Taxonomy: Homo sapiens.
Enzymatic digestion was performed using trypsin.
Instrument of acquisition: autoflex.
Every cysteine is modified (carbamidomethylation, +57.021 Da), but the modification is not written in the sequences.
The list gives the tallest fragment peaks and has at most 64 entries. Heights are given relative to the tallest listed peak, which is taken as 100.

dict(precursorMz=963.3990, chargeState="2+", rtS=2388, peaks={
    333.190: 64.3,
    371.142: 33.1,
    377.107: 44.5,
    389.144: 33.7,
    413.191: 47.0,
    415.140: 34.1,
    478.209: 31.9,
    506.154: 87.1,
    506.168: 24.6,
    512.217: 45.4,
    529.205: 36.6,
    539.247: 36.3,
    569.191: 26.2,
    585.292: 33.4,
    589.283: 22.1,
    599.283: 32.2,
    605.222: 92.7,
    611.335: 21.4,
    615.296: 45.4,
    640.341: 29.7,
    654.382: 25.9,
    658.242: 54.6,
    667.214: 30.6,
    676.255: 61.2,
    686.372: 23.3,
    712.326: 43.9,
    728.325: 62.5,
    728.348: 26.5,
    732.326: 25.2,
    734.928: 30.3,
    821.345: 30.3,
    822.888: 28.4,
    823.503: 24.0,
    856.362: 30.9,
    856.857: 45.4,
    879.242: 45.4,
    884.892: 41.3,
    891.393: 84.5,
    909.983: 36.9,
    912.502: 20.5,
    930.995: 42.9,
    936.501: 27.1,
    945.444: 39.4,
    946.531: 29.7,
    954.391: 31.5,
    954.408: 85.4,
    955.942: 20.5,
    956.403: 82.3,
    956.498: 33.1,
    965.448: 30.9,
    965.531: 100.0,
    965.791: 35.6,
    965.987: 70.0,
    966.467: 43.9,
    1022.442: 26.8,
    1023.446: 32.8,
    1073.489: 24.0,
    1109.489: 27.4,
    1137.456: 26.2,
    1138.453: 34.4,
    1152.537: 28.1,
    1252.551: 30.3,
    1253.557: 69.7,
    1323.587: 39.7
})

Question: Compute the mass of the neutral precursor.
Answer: 1924.783 Da, the result of (m/z minus 1.00728) times 2.

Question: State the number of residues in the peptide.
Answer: 16 residues.

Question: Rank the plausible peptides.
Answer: ESCEVALDMYEHETGR (confidence 99%)

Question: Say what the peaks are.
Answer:
ion	m/z
y3	333.19
b3	377.11
internal CEV	389.14
b4	506.15
y5	599.28
b5	605.22
b6-H2O	658.24
b6	676.26
y6	728.33
y7	891.39
precursor-H2O++	954.39
y8	1022.44
y8 M+1	1023.45
y9	1137.46
y9 M+1	1138.45

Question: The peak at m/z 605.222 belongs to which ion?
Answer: The annotation at m/z 605.222 is b5, which stands for the first 5 residues (ESCEV), charge 1+.

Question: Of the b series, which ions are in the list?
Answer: b3, b4, b5 and b6.